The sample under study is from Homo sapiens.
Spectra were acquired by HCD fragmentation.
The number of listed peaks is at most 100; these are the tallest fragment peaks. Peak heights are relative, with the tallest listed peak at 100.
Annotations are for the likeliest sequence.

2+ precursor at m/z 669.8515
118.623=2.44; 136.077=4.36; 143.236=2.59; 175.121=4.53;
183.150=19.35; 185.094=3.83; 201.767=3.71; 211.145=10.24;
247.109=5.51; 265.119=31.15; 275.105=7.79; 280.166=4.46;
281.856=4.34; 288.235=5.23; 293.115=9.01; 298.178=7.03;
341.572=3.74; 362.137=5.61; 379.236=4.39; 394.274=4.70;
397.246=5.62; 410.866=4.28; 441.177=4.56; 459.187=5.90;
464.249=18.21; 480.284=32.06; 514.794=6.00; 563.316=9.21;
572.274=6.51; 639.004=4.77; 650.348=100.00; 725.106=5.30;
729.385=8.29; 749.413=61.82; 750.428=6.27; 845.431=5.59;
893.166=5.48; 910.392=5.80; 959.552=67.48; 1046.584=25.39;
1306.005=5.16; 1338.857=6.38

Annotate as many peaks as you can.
[(175.12, "y1 +R"), (464.25, "y4 +STT"), (563.32, "y5 +V"), (650.35, "y6 +S"), (749.41, "y7 +V"), (959.55, "y9 +PL"), (480.28, "y9^2+"), (1046.58, "y10 +S"), (293.12, "b2 +EY"), (514.79, "y10-18^2+"), (275.11, "b2-18"), (362.14, "b3-18"), (459.19, "b4-18"), (572.27, "b5-18"), (265.12, "a2"), (183.15, "int. PL-28"), (185.09, "int. SP"), (211.15, "int. PL"), (280.17, "int. SPL-18"), (298.18, "int. SPL"), (397.25, "int. SPLV"), (136.08, "Imm-Y")]

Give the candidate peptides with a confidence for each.
EYSPLVSVSTTR 99%

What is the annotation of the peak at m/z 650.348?
The identity of the m/z 650.348 peak is y6: the last 6 residues (SVSTTR), charge 1+.

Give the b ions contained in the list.
b2.

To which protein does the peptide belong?
Fibronectin type 3 and ankyrin repeat domains protein 1 (FANK1, Q8TC84), residues 95 to 106.

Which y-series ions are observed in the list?
y1, y4, y5, y6, y7, y9 and y10.